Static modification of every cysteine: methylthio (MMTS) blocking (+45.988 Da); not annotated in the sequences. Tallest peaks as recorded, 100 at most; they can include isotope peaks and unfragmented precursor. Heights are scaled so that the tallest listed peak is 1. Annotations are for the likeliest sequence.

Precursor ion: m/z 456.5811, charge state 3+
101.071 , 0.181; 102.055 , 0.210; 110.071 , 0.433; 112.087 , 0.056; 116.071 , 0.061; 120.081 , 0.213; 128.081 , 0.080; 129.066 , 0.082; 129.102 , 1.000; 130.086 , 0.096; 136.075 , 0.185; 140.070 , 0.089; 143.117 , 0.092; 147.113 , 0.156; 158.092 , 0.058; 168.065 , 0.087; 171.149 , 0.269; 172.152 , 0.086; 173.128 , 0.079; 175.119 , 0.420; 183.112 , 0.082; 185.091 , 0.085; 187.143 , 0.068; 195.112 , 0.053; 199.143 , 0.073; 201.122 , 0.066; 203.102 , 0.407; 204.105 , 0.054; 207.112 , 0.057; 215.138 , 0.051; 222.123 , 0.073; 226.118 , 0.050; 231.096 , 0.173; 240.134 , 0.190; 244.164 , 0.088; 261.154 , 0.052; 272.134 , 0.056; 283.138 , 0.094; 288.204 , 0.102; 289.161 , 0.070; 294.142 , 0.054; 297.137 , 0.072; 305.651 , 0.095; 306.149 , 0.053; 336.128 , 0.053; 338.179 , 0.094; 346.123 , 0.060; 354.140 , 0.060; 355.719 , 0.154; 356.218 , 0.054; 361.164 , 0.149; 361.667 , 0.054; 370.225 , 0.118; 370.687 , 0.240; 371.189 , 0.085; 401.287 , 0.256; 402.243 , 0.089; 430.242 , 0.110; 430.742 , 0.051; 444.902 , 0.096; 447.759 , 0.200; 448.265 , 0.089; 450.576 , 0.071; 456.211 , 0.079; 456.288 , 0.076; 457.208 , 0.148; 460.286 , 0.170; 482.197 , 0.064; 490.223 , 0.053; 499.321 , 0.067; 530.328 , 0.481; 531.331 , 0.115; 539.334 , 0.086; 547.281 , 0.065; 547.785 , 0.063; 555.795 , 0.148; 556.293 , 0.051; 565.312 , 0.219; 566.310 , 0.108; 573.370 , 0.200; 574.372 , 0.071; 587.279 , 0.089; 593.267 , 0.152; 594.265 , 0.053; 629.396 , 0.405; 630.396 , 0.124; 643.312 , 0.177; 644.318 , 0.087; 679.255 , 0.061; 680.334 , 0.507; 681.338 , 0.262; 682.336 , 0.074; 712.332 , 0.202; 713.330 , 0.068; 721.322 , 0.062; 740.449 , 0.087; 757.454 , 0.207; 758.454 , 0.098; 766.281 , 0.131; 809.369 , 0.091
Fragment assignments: {"175.119": "y1+", "288.204": "y2+", "401.287": "y3+", "530.328": "y4+", "629.396": "y5+", "757.454": "y6+", "447.759": "y7++", "555.795": "y9++", "158.092": "y1-NH3+", "370.225": "y6-H2O++", "547.281": "y9-NH3++", "240.134": "b2-H2O+", "593.267": "b5-H2O+", "297.137": "b5-H2O++", "721.322": "b6-H2O+", "361.164": "b6-H2O++", "102.055": "a1+", "450.576": "prec-H2O+++", "336.128": "int SEH-H2O", "354.140": "int SEH", "356.218": "int ELI", "482.197": "int SEHQ", "101.071": "imm(Q)", "110.071": "imm(H)", "112.087": "imm(R-NH3)", "361.667": "b6-H2O++ isotope", "448.265": "y7++ isotope", "531.331": "y4+ isotope", "547.785": "y9-NH3++ isotope", "556.293": "y9++ isotope", "594.265": "b5-H2O+ isotope", "630.396": "y5+ isotope", "758.454": "y6+ isotope"}
Candidate sequences:
#1 EKSEHQVELIR (secure, 99%)
Modified residues: none | Elemental formula: C58H98N18O20 | Precursor error: +0.7 ppm | Matched intensity: 37% | Organism: Saccharomyces cerevisiae

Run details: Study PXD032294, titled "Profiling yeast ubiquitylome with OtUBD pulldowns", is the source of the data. The sample material stems from Saccharomyces cerevisiae. Experimental condition: material: whole cell lysate, affinity pulldown eluate; medium: YPD; time: mid-exponential phase. Proteolytic enzyme: trypsin. Tandem mass spectra were obtained on Q Exactive.